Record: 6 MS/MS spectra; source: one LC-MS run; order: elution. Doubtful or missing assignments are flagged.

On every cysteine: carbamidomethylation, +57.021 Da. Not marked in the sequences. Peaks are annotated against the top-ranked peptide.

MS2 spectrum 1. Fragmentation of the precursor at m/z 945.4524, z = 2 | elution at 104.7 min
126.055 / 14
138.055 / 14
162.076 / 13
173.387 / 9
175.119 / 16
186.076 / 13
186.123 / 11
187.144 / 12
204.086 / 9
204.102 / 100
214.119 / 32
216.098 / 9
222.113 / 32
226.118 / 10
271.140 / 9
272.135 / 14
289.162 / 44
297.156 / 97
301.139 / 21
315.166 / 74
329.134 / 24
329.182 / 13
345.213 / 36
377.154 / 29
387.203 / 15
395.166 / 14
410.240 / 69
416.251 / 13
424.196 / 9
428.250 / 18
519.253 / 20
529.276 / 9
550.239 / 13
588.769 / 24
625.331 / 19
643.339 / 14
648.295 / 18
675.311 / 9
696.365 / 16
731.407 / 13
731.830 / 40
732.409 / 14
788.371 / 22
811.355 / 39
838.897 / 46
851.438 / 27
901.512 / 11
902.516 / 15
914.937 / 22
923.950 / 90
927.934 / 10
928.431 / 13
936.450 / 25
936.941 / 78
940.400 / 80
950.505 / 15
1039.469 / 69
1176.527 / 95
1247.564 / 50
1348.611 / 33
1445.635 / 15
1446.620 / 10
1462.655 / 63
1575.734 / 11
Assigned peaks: 175.12: y1 +R | 289.16: y2 +N | 519.25: y4 +TE | 648.30: y5 +E | 811.36: y6 +Y | 940.40: y7 +E | 1039.47: y8 +V | 1176.53: y9 +H | 588.77: y9²⁺ | 1247.56: y10 +A | 1348.61: y11 +T | 1462.66: y12 +N | 731.83: y12²⁺ | 1575.73: y13 +I | 788.37: y13²⁺ | 838.90: y14²⁺ +T | 214.12: b2 +(+43.01)-GI | 315.17: b3 +T | 428.25: b4 +I | 643.34: b6 +NT | 851.44: b8 +AH | 950.51: b9 +V | 272.14: y2-NH3 | 1445.64: y12-NH3 | 297.16: b3-H2O | 410.24: b4-H2O | 625.33: b6-H2O | 696.37: b7-H2O | 186.12: a2 | 936.45: p-H2O²⁺ | 936.94: p-NH3²⁺ | 216.10: internal NT | 329.18: internal TIN | 424.20: internal NTAH
Possible identities:
  (+43.01)-GITINTAHVEYETENR, probability 90%
Elemental formula: C79H124N24O30
Precursor error: -0.7 ppm
Cleavages seen: 13 of 15
Measured neutral mass: 1888.890 Da

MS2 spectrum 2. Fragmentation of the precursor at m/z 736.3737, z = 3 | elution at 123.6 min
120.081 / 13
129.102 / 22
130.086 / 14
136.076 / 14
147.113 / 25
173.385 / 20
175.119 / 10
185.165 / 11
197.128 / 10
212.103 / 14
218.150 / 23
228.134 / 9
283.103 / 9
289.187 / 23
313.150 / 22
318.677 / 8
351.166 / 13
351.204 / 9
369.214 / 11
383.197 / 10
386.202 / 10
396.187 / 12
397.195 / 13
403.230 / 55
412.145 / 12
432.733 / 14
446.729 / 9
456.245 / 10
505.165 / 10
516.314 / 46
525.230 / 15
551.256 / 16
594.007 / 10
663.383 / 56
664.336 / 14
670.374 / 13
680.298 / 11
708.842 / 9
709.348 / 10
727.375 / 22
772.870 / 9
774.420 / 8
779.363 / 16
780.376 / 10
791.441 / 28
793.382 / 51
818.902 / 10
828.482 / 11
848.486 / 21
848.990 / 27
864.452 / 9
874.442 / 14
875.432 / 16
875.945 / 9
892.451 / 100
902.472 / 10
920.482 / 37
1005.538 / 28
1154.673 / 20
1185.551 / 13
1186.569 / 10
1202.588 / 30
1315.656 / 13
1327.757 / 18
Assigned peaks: 147.11: y1 +K | 218.15: y2 +A | 289.19: y3 +A | 403.23: y4 +N | 516.31: y5 +I | 663.38: y6 +F | 791.44: y7 +Q | 920.48: y8 +E | 1202.59: y11 +E(-18.01)GN | 1315.66: y12 +L | 551.26: b5 | 664.34: b6 +I | 793.38: b7 +E | 397.20: b7²⁺ | 892.45: b8 +V | 446.73: b8²⁺ | 1005.54: b9 +L | 708.84: b13²⁺ | 772.87: b14²⁺ +Q | 129.10: y1-H2O | 130.09: y1-NH3 | 386.20: y4-NH3 | 774.42: y7-NH3 | 902.47: y8-H2O | 1185.55: y11-NH3 | 874.44: b8-H2O | 875.43: b8-NH3 | 864.45: a8 | 228.13: internal NI | 283.10: internal E(-18.01)GN | 396.19: internal LE(-18.01)GN | 412.15: internal E(-18.01)GNE | 456.25: internal NIEV | 120.08: imm. F | 709.35: b13²⁺ isotope
Possible identities:
  LGEHNIEVLE(-18.01)GNEQFINAAK, probability 70%
  LGEHNIEVLEGNE(-18.01)QFINAAK, probability 15%
  none of these, probability 15%
The doubt is over which residue is modified.
Measured neutral mass: 2206.099 Da

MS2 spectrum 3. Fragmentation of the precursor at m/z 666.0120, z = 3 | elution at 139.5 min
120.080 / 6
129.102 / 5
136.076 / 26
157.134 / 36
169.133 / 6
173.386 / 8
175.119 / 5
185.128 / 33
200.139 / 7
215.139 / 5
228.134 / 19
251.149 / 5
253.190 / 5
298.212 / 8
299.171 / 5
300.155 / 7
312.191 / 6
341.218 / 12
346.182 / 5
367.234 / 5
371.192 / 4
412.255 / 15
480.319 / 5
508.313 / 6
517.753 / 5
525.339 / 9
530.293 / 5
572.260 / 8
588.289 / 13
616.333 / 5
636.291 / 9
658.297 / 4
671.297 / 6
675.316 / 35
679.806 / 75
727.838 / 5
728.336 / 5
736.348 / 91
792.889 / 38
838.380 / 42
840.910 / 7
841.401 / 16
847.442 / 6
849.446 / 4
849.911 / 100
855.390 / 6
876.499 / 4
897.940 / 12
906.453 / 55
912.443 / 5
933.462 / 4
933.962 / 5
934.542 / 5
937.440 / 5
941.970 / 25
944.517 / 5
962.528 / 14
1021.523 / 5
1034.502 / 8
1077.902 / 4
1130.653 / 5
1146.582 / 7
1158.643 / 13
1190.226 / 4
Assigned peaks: 175.12: y1 +R | 679.81: y10²⁺ | 736.35: y11²⁺ +L | 792.89: y12²⁺ +L | 412.26: b5 | 525.34: b6 +L | 671.30: y10-NH3²⁺ | 727.84: y11-NH3²⁺ | 341.22: internal GLLG | 728.34: y11-NH3²⁺ isotope
Possible identities:
  AGLLGLLEEM(+15.99)RDERLSR + a sodium ion in place of a proton (+21.982 Da) (site open), probability 30%
  ALGLGLLEEM(+15.99)RDERLSR + a sodium ion in place of a proton (+21.982 Da) (site open), probability 10%
  none of these, probability 60%
The order of two neighbouring residues is in doubt.
Measured neutral mass: 1995.014 Da

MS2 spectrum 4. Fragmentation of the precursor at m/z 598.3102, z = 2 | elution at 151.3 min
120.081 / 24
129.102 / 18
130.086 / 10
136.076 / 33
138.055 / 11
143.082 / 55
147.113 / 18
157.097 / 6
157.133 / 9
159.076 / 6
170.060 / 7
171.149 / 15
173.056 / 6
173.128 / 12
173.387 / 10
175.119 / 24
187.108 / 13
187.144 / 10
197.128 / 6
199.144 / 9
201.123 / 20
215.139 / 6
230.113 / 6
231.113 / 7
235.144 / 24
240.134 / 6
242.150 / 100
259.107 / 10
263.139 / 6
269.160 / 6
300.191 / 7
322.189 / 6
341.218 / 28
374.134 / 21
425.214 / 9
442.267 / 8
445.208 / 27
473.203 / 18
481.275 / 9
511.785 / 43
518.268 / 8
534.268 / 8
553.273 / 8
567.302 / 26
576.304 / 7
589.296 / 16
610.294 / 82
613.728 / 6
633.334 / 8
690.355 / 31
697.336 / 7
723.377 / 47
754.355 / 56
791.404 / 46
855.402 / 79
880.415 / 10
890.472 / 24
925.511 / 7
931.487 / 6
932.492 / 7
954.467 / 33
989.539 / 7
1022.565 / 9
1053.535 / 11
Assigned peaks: 175.12: y1 +R | 322.19: y2 +F | 697.34: y5 +VEM(+15.99) | 754.36: y6 +G | 855.40: y7 +T | 954.47: y8 +V | 1053.54: y9 +V | 143.08: b1 +(+43.01)-V | 242.15: b2 +V | 341.22: b3 +V | 442.27: b4 +T | 534.27: y4-CH4SO | 633.33: y5-CH4SO | 690.36: y6-CH4SO | 791.40: y7-CH4SO | 890.47: y8-CH4SO | 989.54: y9-CH4SO | 518.27: y9-H2O²⁺ | 481.28: b5-H2O | 300.19: internal VVT | 120.08: imm. F
Possible identities:
  (+43.01)-VVVTGVEM(+15.99)FR, probability 90%
Elemental formula: C52H86N14O16S
Precursor error: -0.7 ppm
Cleavages seen: 7 of 9
Measured neutral mass: 1194.606 Da

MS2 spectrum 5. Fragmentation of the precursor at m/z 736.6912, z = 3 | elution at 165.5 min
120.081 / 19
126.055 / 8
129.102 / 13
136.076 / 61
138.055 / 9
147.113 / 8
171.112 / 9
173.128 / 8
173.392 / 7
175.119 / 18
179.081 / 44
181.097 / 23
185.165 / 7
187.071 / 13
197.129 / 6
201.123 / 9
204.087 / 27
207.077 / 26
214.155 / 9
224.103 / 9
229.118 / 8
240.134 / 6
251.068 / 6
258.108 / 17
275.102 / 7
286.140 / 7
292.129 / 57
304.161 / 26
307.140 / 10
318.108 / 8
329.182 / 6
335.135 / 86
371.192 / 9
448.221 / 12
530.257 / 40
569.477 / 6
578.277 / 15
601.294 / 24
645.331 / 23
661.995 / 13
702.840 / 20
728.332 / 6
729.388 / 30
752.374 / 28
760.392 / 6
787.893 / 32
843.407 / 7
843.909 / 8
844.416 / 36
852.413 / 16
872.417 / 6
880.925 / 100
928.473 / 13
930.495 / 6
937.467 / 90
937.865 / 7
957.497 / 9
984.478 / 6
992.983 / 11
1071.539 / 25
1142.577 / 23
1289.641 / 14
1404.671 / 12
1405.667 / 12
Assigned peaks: 175.12: y1 +R | 304.16: y2 +E | 530.26: y4 +PE | 601.29: y5 +A | 729.39: y6 +K | 844.42: y7 +D | 957.50: y8 +I | 1071.54: y9 +N | 1142.58: y10 +A | 1289.64: y11 +F | 645.33: y11²⁺ | 1404.67: y12 +D | 702.84: y12²⁺ | 752.37: y13²⁺ +V | 787.89: y14²⁺ +A | 852.41: y15²⁺ +E | 880.93: y16²⁺ +G | 937.47: y17²⁺ +L | 207.08: b1 +(+43.01)-Y | 335.14: b2 +Q | 448.22: b3 +L | 843.41: y15-H2O²⁺ | 843.91: y15-NH3²⁺ | 872.42: y16-NH3²⁺ | 992.98: y18-NH3²⁺ | 318.11: b2-NH3 | 179.08: a1 | 307.14: a2 | 171.11: internal LG | 187.07: internal GE | 201.12: internal ID-CO | 229.12: internal ID | 258.11: internal GEA | 286.14: internal AVD | 371.19: internal LGEA | 120.08: imm. F | 136.08: imm. Y | 1405.67: y12 isotope
Possible identities:
  (+43.01)-YQLGEAVDFANIDKAPEER, probability 80%
  none of these, probability 20%
Measured neutral mass: 2207.052 Da

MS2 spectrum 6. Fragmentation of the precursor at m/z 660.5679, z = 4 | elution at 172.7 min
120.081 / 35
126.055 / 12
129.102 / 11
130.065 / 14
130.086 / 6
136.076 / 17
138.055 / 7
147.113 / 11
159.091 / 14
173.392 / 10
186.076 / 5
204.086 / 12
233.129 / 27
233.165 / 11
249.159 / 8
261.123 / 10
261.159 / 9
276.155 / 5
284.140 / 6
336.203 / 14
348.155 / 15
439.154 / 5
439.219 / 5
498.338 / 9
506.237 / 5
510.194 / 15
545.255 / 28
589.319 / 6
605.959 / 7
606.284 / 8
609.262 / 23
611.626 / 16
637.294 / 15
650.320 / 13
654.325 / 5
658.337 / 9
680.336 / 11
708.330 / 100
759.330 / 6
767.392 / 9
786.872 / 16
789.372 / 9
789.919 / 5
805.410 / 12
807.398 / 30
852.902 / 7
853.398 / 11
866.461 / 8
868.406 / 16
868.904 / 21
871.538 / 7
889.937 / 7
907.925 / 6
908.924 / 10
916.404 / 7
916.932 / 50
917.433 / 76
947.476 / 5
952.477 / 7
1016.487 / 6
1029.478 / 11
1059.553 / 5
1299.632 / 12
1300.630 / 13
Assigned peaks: no ion series assigned
Possible identities: unidentified
Measured neutral mass: 2638.242 Da

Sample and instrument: Label-free metaproteomics of stool microbes from healthy volunteers and ulcerative colitis patients, run in parallel with 16S rRNA sequencing, to find proteins differing between the groups. A subset of samples was also enriched with a biotinylated fluorophosphonate probe to profile active serine hydrolases. Fecal microbes isolated by differential centrifugation; triflic acid protein extraction, reduction, alkylation, trypsin digestion (or FP-probe streptavidin enrichment); C18 desalting; 4 h nano C18 gradient; Orbitrap Fusion DDA, MS1 120K, MS2 30K. Sample conditions: organism: human gut microbiota; material: fecal microbes (stool). The peptides result from digestion with trypsin. Fragmentation was carried out by HCD, with Orbitrap Fusion as the instrument.